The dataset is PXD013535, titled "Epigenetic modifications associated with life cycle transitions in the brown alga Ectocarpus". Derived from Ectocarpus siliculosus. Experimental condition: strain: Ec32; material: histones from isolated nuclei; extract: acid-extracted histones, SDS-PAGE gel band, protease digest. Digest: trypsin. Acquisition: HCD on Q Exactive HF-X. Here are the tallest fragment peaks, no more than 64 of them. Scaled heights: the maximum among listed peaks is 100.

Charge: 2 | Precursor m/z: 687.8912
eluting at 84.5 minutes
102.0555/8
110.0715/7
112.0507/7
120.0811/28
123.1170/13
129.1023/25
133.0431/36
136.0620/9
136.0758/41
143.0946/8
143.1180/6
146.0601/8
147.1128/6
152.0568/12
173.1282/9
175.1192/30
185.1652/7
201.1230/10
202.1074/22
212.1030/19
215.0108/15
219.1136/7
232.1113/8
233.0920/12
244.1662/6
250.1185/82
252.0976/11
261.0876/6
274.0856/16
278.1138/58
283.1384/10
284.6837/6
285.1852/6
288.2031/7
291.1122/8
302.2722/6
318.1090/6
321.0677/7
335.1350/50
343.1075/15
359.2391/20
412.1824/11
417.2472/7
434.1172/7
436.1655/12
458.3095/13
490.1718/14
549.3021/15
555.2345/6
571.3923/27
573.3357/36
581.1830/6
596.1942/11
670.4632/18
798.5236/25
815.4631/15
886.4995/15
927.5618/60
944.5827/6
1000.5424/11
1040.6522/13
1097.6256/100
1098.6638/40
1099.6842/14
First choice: NYGIEQVLVALR, 99%
Elemental formula: C62H103N17O18 | Monoisotopic mass: 1373.7667 Da | Precursor error: +0.8 ppm | Share of listed intensity explained: 40% | Bond coverage: 10 of 11 | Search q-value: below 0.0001 | Observed mass: 1373.768 Da | Order taken from the database: N1-Y2
Assignments: 175.1192 is y1; 288.2031 is y2; 359.2391 is y3; 458.3095 is y4; 571.3923 is y5; 670.4632 is y6; 798.5236 is y7; 927.5618 is y8; 1040.6522 is y9; 278.1138 is b2; 335.1350 is b3; 261.0876 is b2-NH3; 318.1090 is b3-NH3; 250.1185 is a2; 102.0555 is immonium E; 136.0758 is immonium Y